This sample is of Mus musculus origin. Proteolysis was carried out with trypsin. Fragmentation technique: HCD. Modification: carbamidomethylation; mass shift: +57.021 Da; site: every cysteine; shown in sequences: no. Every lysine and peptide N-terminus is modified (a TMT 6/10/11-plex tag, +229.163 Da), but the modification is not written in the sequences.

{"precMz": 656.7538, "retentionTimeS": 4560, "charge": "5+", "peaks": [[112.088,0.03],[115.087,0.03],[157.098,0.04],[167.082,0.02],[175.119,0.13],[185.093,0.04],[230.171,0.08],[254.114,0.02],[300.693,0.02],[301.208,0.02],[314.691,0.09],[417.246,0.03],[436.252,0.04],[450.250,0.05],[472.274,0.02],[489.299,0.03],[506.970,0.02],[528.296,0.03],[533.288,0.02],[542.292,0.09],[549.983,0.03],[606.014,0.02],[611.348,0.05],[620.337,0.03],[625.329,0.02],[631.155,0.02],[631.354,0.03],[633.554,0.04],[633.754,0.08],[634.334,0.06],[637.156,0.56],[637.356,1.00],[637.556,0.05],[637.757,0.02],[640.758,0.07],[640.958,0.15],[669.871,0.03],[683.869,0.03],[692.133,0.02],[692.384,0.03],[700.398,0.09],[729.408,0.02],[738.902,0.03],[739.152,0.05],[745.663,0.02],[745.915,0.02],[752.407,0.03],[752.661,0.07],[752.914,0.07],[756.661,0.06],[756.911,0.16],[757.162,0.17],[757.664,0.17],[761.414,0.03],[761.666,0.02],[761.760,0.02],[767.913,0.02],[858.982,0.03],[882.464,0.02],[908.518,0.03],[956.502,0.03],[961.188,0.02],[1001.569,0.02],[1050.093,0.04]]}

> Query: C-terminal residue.
R (arginine).

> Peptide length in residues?
Number of residues: 24.

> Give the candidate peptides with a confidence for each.
AGGGRPSSPSPSVVS(ph)EKEKEELER (99%)

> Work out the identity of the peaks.
112.09: imm R-NH3 | 175.12: y1 | 230.17: tag ion | 301.21: b1 | 314.69: b5^2+ | 417.25: y3 | 450.25: b8^2+ | 472.27: b4 | 506.97: y8^3+ | 533.29: b10-H2O^2+ | 542.29: b10^2+ | 549.98: y9^3+ | 611.35: b5-NH3 | 625.33: b12-H2O^2+ | 634.33: b12^2+ | 637.16: parent-H3PO4^5+ | 637.36: parent-H3PO4^5+ iso1 | 637.56: parent-H3PO4^5+ iso2 | 637.76: parent-H3PO4^5+ iso3 | 683.87: b13^2+ | 767.91: b15-H3PO4^2+ | 858.98: y10-H3PO4^2+ | 882.46: b8-NH3 | 908.52: y11-H3PO4^2+ | 1001.57: y13-H3PO4^2+ | 1050.09: y14-H3PO4^2+

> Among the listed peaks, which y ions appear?
y1, y3, y8 and y9.

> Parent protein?
Calcium-dependent secretion activator 1 (Cadps, Q80TJ1), residues 82 to 105.